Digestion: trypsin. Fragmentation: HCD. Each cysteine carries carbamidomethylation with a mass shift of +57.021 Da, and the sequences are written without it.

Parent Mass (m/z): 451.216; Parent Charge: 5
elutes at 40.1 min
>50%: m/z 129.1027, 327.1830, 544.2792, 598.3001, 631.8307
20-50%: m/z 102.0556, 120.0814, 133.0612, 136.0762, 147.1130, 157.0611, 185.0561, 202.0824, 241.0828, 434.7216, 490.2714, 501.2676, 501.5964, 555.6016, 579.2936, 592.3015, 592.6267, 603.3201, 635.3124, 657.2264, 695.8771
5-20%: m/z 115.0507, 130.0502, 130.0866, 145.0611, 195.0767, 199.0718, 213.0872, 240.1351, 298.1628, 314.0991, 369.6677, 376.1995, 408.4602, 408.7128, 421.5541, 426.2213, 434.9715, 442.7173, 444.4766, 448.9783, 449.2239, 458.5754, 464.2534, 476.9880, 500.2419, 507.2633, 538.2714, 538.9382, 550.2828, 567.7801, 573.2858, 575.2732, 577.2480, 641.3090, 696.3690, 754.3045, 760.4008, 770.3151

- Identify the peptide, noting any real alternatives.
  SNEEGSEEKGPEVREYREK
Posterior probability: 0.99

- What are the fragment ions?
  147.1130 -> y1, 298.1628 -> y4²⁺, 490.2714 -> y7²⁺, 327.1830 -> y7³⁺, 603.3201 -> y9²⁺, 631.8307 -> y10²⁺, 421.5541 -> y10³⁺, 695.8771 -> y11²⁺, 464.2534 -> y11³⁺, 760.4008 -> y12²⁺, 507.2633 -> y12³⁺, 550.2828 -> y13³⁺, 579.2936 -> y14³⁺, 598.3001 -> y15³⁺, 641.3090 -> y16³⁺, 202.0824 -> b2, 129.1027 -> y1-H2O, 130.0866 -> y1-NH3, 185.0561 -> b2-NH3, 314.0991 -> b3-NH3, 145.0611 -> GS internal, 102.0556 -> imm. E, 136.0762 -> imm. Y

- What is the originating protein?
  14-3-3 protein sigma (SFN, P31947), residues 69 to 87.

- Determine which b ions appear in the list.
  b2.